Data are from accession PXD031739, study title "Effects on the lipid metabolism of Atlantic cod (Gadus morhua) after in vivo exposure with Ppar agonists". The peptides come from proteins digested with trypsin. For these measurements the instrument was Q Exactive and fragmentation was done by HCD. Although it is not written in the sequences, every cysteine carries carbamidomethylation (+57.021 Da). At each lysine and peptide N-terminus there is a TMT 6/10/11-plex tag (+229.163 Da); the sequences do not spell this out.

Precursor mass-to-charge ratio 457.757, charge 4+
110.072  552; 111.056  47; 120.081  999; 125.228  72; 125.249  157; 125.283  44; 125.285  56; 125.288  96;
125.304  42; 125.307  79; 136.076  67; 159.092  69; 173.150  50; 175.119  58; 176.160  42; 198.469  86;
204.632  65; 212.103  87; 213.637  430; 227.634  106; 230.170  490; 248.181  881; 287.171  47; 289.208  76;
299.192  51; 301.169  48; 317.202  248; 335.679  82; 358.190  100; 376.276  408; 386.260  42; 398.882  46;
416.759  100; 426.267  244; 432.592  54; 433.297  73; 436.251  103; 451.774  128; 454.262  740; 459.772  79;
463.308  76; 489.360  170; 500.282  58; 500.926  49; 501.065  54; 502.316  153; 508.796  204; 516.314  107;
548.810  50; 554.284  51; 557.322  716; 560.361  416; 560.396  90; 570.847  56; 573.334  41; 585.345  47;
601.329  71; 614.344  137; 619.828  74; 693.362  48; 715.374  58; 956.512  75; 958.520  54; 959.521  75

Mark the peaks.
110.072 (Imm-H) | 120.081 (Imm-F) | 159.092 (Imm-W) | 212.103 (int(NP)) | 227.634 (b2²⁺) | 230.170 (intact tag) | 289.208 (a1) | 301.169 (b3²⁺) | 317.202 (b1) | 358.190 (b4²⁺) | 376.276 (y1) | 426.267 (a2) | 436.251 (b2-H2O) | 451.774 (y5²⁺) | 454.262 (b2) | 463.308 (y2) | 500.282 (y6-NH3²⁺) | 508.796 (y6²⁺) | 548.810 (y7-NH3²⁺) | 554.284 (int(PNWR)) | 557.322 (y7²⁺) | 560.361 (y3) | 573.334 (a3) | 601.329 (b3) | 614.344 (y8²⁺) | 715.374 (b4)

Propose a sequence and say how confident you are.
SHFNPNWRPSK (0.99)

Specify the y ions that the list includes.
y1, y2, y3, y5, y6, y7 and y8.